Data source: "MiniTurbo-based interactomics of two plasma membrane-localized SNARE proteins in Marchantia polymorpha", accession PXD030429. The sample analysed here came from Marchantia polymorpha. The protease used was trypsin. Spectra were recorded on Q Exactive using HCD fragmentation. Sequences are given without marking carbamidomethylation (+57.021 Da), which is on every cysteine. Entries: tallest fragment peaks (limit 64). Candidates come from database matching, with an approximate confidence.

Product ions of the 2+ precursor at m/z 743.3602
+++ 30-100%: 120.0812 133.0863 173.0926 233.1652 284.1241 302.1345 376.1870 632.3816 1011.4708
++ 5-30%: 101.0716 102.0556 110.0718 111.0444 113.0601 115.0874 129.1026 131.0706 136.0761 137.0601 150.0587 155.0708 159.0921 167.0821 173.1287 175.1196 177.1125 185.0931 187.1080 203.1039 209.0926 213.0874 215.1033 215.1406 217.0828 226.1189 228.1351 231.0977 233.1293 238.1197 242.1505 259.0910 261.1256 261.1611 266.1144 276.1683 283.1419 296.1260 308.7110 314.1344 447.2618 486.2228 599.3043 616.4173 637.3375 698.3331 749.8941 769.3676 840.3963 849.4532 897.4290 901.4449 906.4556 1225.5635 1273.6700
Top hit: FLDVNGAACYVTR
How sure: 0.99
Molecular formula: C65H100N18O20S
Calculated monoisotopic mass: 1484.7082 Da
Share of listed intensity explained: 30%
Cleavages seen: 9 of 12
From protein: Aminomethyltransferase, mitochondrial (AXG93_1474s1190, A0A176WBQ4)
Protein's organism: Marchantia polymorpha
Residues whose order the peaks leave open: F1-L2, C9-V11
Ion assignments: Imm-F 120.0812, Imm-Y 136.0761, y1 175.1196, a2 233.1652, b2 261.1611, y2 276.1683, b3 376.1870, y5 698.3331, y6 769.3676, y7 840.3963, y8 897.4290, y9 1011.4708, y11 1225.5635